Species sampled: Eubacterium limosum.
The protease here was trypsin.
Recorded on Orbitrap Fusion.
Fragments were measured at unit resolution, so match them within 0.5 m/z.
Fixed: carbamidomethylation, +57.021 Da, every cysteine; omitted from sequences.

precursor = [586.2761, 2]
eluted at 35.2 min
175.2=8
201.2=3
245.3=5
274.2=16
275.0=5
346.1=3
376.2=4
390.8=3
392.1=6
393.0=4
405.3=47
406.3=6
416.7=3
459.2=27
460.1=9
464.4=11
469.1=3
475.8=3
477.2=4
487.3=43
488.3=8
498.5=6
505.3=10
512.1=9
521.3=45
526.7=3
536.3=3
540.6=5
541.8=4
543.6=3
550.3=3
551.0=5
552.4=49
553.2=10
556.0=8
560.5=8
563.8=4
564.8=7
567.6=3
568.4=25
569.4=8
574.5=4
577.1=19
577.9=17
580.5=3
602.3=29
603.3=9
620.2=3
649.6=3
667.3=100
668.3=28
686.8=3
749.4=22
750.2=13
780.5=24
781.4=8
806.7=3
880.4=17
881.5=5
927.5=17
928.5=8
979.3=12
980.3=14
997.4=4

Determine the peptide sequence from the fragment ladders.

A neutral mass of 1170.538 Da follows from the precursor at m/z 586.2761 with charge 2+.

y ions, from the C-terminus, starting at water plus a proton (19.018):
y1 175.2: +156.2 = R
y2 274.2: +99.0 = V
y3 405.3: +131.1 = M
y4 552.4: +147.1 = F
y5 667.3: +114.9 = D
y6 780.5: +113.2 = L/I
y7 927.5: +147.0 = F
From the final y ion to the whole peptide (MH+): 244.0 = maybe D + E, or F + P, or L/I + M, or M(+15.99) + P; order not shown

The b series is read from the N-terminus and starts from a proton (1.007):
b ion 392.1: +391.1 = a gap, left open
b ion 505.3: +113.2 = L/I
b ion 620.2: +114.9 = D
b ion 997.4: +377.2 = a gap, left open
How far from the last b ion to MH+ minus water? 156.1 = R

These steps get as far as [244.0 Da]FLDFMVR, leaving the gaps open. Any L could be I.

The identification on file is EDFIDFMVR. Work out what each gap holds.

The gap of 244.0 is ED, calculated 244.070.
The peptide's calculated mass is 1170.538 Da.

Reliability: secure
Annotation:
| m/z | ion |
|---|---|
| 175.2 | y1 |
| 274.2 | y2 |
| 405.3 | y3 |
| 552.4 | y4 |
| 667.3 | y5 |
| 780.5 | y6 |
| 390.8 | y6++ |
| 927.5 | y7 |
| 464.4 | y7++ |
| 392.1 | b3 |
| 505.3 | b4 |
| 620.2 | b5 |
| 997.4 | b8 |
| 487.3 | b4-H2O |
| 602.3 | b5-H2O |
| 749.4 | b6-H2O |
| 880.4 | b7-H2O |
| 477.2 | a4 |
| 406.3 | y3 isotope |
| 488.3 | b4-H2O isotope |
| 553.2 | y4 isotope |
| 603.3 | b5-H2O isotope |
| 668.3 | y5 isotope |
| 750.2 | b6-H2O isotope |
| 781.4 | y6 isotope |
| 881.5 | b7-H2O isotope |
| 928.5 | y7 isotope |